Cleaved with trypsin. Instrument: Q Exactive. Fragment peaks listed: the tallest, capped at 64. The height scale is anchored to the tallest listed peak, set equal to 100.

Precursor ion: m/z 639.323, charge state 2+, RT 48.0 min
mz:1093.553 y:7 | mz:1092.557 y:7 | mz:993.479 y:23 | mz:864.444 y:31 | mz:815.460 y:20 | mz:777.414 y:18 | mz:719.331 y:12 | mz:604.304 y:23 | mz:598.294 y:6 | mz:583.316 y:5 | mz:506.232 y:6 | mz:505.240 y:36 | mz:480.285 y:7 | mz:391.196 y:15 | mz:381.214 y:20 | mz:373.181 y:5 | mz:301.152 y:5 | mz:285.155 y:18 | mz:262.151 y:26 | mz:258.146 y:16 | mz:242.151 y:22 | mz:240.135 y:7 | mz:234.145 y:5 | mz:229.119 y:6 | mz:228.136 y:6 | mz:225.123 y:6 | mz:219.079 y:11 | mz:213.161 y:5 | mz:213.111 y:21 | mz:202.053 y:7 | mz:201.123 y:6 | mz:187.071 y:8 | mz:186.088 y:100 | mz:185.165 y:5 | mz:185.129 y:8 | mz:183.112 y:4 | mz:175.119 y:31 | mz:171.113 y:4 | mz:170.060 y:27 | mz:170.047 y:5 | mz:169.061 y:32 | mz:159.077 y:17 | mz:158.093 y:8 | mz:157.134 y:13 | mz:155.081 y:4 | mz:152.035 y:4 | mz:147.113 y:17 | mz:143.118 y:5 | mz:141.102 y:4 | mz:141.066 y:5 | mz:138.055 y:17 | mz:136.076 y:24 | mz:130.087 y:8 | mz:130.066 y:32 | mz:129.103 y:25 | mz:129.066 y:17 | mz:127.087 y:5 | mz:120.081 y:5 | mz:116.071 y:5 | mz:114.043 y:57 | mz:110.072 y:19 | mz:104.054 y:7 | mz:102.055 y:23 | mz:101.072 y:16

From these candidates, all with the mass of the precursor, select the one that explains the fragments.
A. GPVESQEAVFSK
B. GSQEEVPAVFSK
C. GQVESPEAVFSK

GQVESPEAVFSK, candidate C. b and y ions matched to peaks: 6 for A, 4 for B and 10 for C.

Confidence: very strong, 99%
Peak identities:
101.072,imm(Q)
102.055,imm(E)
120.081,imm(F)
129.103,y1-H2O
130.087,y1-NH3
147.113,y1
158.093,a2
169.061,b2-NH3
186.088,b2
234.145,y2
285.155,b3
381.214,y3
480.285,y4
777.414,y7
864.444,y8
993.479,y9
1092.557,y10
1093.553,y10 isotope